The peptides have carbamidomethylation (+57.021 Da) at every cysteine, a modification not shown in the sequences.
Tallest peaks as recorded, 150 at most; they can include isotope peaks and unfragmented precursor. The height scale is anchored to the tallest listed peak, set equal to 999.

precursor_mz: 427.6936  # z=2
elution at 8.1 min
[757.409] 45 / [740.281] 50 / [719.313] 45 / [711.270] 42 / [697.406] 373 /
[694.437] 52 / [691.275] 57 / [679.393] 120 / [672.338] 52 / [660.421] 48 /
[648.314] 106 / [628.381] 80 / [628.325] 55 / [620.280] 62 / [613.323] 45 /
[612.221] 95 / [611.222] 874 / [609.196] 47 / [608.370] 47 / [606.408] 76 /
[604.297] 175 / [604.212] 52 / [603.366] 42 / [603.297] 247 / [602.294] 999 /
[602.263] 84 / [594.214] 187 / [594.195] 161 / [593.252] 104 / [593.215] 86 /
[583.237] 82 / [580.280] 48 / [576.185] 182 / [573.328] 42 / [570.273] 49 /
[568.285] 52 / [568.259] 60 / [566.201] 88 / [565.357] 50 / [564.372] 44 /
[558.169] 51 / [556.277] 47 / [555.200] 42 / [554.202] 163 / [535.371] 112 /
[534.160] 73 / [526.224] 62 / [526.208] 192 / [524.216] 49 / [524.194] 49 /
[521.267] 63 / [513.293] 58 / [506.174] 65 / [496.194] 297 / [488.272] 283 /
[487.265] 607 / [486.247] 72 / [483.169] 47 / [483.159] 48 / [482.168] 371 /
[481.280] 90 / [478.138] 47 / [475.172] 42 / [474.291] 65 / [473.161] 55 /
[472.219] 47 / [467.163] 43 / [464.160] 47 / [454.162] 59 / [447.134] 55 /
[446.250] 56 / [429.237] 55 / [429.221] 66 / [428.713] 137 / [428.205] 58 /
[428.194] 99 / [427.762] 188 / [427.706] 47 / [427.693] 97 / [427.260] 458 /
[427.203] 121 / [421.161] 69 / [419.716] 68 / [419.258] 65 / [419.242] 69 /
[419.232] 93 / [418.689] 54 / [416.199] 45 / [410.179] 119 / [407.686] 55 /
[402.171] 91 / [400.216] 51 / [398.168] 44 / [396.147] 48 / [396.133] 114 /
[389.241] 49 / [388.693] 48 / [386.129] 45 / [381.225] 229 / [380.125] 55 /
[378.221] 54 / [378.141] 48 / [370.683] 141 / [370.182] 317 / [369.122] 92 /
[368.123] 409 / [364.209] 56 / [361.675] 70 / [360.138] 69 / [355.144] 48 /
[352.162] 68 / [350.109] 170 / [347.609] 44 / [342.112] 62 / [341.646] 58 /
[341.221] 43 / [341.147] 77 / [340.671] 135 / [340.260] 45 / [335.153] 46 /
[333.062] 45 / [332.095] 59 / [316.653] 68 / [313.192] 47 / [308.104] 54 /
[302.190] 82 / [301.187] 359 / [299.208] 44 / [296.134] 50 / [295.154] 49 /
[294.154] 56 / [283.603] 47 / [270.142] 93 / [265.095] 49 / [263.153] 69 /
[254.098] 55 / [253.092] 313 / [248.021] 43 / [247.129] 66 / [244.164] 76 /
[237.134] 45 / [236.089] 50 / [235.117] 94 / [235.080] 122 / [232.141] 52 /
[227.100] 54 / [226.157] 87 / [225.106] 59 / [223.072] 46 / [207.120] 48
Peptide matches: {"DHDWGPK": "secure, 98%"}
Mods: none
Formula: C38H51N11O12
Mass error: +0.9 ppm
Share of listed intensity explained: 41%
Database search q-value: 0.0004
Order not fixed by the main ion series: P6-K7
Interpreted peaks: [(602.294, "y5"), (611.222, "b5"), (487.265, "y4"), (368.123, "b3"), (301.187, "y3"), (370.182, "y6²⁺"), (253.092, "b2"), (496.194, "HDWG internal"), (488.272, "y4 M+1"), (603.297, "y5 M+1"), (526.208, "a4"), (604.297, "y5 M+2"), (350.109, "b3-H2O"), (554.202, "b4"), (370.683, "y6²⁺ M+1"), (235.080, "b2-H2O"), (428.194, "prec²⁺ M+1"), (427.693, "prec²⁺"), (612.221, "b5 M+1"), (369.122, "b3 M+1"), (226.157, "y2-H2O"), (593.215, "b5-H2O"), (302.190, "y3 M+1"), (244.164, "y2"), (418.689, "prec-H2O²⁺")]

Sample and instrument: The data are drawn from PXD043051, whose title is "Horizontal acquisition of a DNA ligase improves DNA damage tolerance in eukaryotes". Species sampled: Adineta vaga. Sample conditions: material: whole animal soluble protein extract. The protein sample was treated with trypsin for digestion. The mass spectrometer was timsTOF Pro.